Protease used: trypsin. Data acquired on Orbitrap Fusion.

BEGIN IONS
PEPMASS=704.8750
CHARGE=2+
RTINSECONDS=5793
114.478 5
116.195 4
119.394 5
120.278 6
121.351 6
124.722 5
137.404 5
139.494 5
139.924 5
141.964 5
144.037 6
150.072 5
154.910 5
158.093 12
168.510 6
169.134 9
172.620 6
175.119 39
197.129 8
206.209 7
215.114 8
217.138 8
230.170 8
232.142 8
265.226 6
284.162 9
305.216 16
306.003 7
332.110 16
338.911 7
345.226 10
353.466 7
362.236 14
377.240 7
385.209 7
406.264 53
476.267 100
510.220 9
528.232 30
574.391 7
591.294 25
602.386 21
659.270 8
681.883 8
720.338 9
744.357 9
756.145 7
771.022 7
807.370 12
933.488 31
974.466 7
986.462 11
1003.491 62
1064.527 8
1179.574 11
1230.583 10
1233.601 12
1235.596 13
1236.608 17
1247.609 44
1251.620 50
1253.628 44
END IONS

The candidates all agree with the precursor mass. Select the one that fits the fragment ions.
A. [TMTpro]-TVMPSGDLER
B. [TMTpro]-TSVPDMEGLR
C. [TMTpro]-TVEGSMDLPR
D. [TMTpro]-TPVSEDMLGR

Choice D ([TMTpro]-TPVSEDMLGR).

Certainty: 99%
What each peak is: y1 (175.12), y2 (232.14), y3 (345.23), y4 (476.27), y5 (591.29), y6 (720.34), y7 (807.37), y9 (1003.49), b1 (406.26), b3 (602.39), b6 (933.49), b7 (1064.53), y1-NH3 (158.09), y2-NH3 (215.11), y9-NH3 (986.46), a3 (574.39), internal PV-CO (169.13), internal PV (197.13), internal PVS (284.16), internal SED (332.11), internal PVSED (528.23), internal PVSEDM (659.27), whole tag (305.22)